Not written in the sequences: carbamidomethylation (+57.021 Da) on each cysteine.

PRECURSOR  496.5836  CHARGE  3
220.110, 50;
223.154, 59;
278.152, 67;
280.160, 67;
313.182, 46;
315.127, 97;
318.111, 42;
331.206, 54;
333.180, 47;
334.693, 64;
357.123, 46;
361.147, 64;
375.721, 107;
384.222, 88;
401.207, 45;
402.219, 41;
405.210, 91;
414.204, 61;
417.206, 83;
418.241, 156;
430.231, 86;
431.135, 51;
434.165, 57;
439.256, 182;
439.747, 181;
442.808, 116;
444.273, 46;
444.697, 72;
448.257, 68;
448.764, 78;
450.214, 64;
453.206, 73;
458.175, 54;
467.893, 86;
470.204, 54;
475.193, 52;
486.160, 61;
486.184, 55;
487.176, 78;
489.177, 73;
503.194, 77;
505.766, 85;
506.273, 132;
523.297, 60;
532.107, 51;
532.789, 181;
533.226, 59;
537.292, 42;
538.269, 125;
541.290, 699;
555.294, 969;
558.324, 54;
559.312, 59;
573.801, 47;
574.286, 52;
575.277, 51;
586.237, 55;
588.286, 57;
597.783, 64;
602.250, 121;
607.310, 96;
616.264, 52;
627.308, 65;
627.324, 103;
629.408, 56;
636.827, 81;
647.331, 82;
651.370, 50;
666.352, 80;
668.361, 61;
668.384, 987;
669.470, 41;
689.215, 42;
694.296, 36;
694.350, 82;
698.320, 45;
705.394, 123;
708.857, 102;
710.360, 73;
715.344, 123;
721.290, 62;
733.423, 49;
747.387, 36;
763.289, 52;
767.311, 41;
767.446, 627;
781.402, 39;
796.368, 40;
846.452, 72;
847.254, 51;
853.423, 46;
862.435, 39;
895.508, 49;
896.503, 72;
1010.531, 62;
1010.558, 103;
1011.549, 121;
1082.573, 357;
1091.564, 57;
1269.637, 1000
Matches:
1. AFGMADQVLHSGVR (99%)
Mods: none
Elemental formula: C64H102N20O19S
Calculated monoisotopic mass: 1486.7351 Da
Precursor mass error: -4.1 ppm
Cleavages seen: 10 of 13
Protein match: Cell division protein FtsZ (ftsZ, B8H080)
Position in protein: 185-198
Residues the ladder does not order: G3-M4, G12-R14
Marked peaks:
ion	m/z
y5^2+	278.15
ADQ internal	315.13
MAD internal	318.11
y3	331.21
y6^2+	334.69
y7-17^2+	375.72
y7^2+	384.22
y4-17	401.21
y4	418.24
y8-18^2+	439.26
y8-17^2+	439.75
y8^2+	448.26
y9^2+	505.77
y5-18	537.29
y5-17	538.27
y10^2+	541.29
y5	555.29
y6	668.38
y13^2+	708.86
b7	721.29
y7	767.45
y8	895.51
y9	1010.53
y12	1269.64

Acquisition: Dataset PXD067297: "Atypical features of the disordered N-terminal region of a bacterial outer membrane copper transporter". The origin of the sample is Caulobacter vibrioides NA1000. Sample conditions: strain: NA1000; medium: PYE. The protease used was trypsin. Data were collected on timsTOF Pro.